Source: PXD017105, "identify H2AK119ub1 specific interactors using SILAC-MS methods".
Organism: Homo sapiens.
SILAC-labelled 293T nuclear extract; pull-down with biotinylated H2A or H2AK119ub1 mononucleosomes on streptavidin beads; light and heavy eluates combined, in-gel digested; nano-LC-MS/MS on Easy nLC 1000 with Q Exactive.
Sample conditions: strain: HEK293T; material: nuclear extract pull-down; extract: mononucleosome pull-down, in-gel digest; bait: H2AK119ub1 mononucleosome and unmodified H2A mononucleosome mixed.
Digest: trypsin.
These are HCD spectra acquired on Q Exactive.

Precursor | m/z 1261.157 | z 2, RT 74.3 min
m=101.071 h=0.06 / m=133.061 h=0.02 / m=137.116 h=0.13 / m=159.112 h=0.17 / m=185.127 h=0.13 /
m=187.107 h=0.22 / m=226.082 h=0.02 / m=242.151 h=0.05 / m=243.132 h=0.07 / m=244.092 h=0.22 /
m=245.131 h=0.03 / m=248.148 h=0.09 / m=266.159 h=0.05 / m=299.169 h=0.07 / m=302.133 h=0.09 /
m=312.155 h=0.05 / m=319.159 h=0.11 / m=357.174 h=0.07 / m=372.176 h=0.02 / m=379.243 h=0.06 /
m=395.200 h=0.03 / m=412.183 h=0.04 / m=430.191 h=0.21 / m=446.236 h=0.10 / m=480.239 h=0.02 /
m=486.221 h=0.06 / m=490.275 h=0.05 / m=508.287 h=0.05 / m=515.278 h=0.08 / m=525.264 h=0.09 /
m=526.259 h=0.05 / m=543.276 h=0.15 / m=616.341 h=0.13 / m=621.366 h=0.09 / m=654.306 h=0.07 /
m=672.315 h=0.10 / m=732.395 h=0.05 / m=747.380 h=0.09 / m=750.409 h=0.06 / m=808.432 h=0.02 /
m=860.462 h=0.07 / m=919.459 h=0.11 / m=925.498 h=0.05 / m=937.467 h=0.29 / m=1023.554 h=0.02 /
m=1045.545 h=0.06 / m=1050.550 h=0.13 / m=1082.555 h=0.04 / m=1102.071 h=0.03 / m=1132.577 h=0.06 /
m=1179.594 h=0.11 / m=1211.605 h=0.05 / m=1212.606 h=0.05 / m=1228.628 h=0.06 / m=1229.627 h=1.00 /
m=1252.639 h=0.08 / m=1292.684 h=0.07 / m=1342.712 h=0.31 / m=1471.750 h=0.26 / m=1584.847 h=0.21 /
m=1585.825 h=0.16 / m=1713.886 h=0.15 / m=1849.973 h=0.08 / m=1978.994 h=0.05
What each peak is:
y1 +R(+10) 185.127
y2 +N 299.169
y3 +F 446.236
y5 +GL 616.341
y6 +M 747.380
y7 +L 860.462
y9 +GQ 1045.545
y10 +S 1132.577
y11 +P 1229.627
y12 +L 1342.712
y13 +E 1471.750
y14 +I 1584.847
y15 +E 1713.886
y16 +K(+8) 1849.973
y16^2 925.498
b2 +SV 187.107
b3 +D 302.133
b4 +Q 430.191
b5 +L 543.276
b6 +E 672.315
b7 +K(+8) 808.432
b8 +E 937.467
b9 +I 1050.550
b10 +E 1179.594
b11 +L 1292.684
y11-H2O 1211.605
y11-NH3 1212.606
y19-NH3^2 1102.071
b4-H2O 412.183
b5-H2O 525.264
b6-H2O 654.306
b8-H2O 919.459
a2 159.112
a5 515.278
parent-NH3^2 1252.639
internal QL 242.151
internal LE 243.132
internal DQ 244.092
internal LM 245.131
internal EK(+8)-H2O 248.148
internal EK(+8) 266.159
internal DQL 357.174
internal EIE 372.176
internal LEK(+8) 379.243
internal EK(+8)E 395.200
internal LEK(+8)E 508.287
imm Q 101.071
Call: SVDQLEK(+8)EIELPSGQLMGLFNR(+10) [confident]
Mods: a heavy SILAC label on K7 and a heavy SILAC label on R22 | Elemental formula: C97[13C]12H179N23[15N]6O36S | Monoisotopic mass: 2520.3013 Da | Share of listed intensity explained: 85% | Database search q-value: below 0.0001 | Residues whose order the peaks leave open: S1-V2, G14-Q15, G18-L19